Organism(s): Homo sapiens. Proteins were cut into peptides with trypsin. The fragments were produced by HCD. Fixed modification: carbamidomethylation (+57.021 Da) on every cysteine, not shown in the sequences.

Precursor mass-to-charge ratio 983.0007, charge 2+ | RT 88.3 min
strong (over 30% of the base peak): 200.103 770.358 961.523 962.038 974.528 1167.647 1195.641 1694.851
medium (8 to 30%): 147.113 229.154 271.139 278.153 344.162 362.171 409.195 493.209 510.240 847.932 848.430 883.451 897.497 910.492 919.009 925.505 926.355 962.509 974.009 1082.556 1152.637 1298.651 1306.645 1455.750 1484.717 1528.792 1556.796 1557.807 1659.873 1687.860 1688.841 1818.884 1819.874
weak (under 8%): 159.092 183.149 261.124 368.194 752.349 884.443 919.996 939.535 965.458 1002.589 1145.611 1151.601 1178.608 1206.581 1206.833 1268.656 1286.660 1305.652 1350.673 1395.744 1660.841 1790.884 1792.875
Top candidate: (+43.01)-GVAPLWMRQIPYTMMK (high)
Modified residues: carbamylation on the N-terminus
Precursor mass error: +1.7 ppm
Measured neutral mass: 1963.987 Da
Residues the ladder does not order: G1-V2, M7-Q9, P11-Y12
Peak assignments:
m/z 147.113: y1
m/z 278.153: y2
m/z 409.195: y3
m/z 510.240: y4
m/z 770.358: y6
m/z 883.451: y7
m/z 1298.651: y10
m/z 1484.717: y11
m/z 1694.851: y13
m/z 847.932: y13^2
m/z 200.103: b2
m/z 271.139: b3
m/z 368.194: b4
m/z 1082.556: b9
m/z 1195.641: b10
m/z 1455.750: b12
m/z 1556.796: b13
m/z 1687.860: b14
m/z 1818.884: b15
m/z 261.124: y2-NH3
m/z 493.209: y4-NH3
m/z 752.349: y6-H2O
m/z 1178.608: b10-NH3
m/z 1167.647: a10
m/z 1790.884: a15
m/z 344.162: int PYT-H2O
m/z 362.171: int PYT
m/z 159.092: immonium W
m/z 848.430: y13^2 iso1
m/z 1557.807: b13 iso1
m/z 1819.874: b15 iso1